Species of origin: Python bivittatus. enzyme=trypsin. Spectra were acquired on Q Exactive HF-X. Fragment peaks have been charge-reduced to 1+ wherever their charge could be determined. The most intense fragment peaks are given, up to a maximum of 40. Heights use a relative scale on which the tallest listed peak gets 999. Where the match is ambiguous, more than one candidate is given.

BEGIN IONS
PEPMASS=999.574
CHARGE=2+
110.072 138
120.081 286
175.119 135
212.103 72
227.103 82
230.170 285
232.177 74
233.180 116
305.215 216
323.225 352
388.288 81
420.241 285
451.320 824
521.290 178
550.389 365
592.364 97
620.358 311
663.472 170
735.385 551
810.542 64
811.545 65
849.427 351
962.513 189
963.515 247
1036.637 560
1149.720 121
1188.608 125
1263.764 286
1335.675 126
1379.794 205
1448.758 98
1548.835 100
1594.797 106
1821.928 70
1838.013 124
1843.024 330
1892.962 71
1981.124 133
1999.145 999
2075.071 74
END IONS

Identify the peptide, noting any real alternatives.
1. (tmtpro)-DTVN(deam)NLPEFIVK(tmtpro): 0.99

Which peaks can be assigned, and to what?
{"451.32": "y1+", "550.39": "y2+", "663.47": "y3+", "810.54": "y4+", "1036.64": "y6+", "1149.72": "y7+", "1263.76": "y8+", "420.24": "b1+", "521.29": "b2+", "620.36": "b3+", "735.39": "b4+", "849.43": "b5+", "962.51": "b6+", "1188.61": "b8+", "1335.68": "b9+", "1448.76": "b10+", "592.36": "a3+", "227.10": "internal-PE", "120.08": "imm F", "305.22": "tag ion", "811.55": "y4+ iso1"}

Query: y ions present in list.
y1, y2, y3, y4, y6, y7 and y8.

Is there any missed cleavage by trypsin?
None present.